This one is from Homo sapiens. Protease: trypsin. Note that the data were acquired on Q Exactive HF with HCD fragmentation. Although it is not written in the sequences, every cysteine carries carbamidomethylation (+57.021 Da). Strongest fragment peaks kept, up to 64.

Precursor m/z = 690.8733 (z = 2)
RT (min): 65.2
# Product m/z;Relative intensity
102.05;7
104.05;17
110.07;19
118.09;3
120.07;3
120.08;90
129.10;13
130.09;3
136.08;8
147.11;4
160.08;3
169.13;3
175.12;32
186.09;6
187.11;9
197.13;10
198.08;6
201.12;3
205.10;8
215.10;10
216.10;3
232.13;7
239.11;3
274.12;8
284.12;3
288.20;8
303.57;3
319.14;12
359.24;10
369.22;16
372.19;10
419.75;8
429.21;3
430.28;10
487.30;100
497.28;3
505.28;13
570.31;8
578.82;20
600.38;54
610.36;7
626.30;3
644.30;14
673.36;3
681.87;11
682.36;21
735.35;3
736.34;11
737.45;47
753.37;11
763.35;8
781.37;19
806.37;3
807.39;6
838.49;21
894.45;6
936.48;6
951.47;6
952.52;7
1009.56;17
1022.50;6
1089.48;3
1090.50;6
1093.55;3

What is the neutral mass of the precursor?
1379.732 Da, found by subtracting 1.00728 from the m/z and multiplying the difference by 2.

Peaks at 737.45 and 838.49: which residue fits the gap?
The match is threonine (T): gap 101.04, residue mass 101.05.

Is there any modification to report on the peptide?
Yes, the peptide has cyclisation to pyroglutamate on the N-terminus.

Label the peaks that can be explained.
175.12 -> y(1), 288.20 -> y(2), 359.24 -> y(3), 430.28 -> y(4), 487.30 -> y(5), 600.38 -> y(6), 737.45 -> y(7), 369.22 -> y(7)^2, 838.49 -> y(8), 419.75 -> y(8)^2, 952.52 -> y(9), 1009.56 -> y(10), 505.28 -> y(10)^2, 578.82 -> y(11)^2, 372.19 -> b(3), 429.21 -> b(4), 644.30 -> b(6), 781.37 -> b(7), 894.45 -> b(8), 951.47 -> b(9), 1022.50 -> b(10), 1093.55 -> b(11), 570.31 -> y(11)-NH3^2, 626.30 -> b(6)-H2O, 763.35 -> b(7)-H2O, 197.13 -> a(2), 753.37 -> a(7), 681.87 -> parent-H2O^2, 682.36 -> parent-NH3^2, 205.10 -> internal FG, 216.10 -> internal NT, 239.11 -> internal TH, 319.14 -> internal FGN, 110.07 -> H immonium, 120.08 -> F immonium

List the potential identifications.
[-17.0265]-QIFGNTHIGAALR
Confidence in the match: 0.99

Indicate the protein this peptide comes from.
Collagen alpha-6(VI) chain (COL6A6, A6NMZ7), residues 1072 to 1084.

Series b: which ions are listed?
b3, b4, b6, b7, b8, b9, b10 and b11.

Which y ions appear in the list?
y1, y2, y3, y4, y5, y6, y7, y8, y9, y10 and y11.

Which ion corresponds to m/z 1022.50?
The ion observed at m/z 1022.50 is b(10). It represents the first 10 residues (QIFGNTHIGA), charge 1+.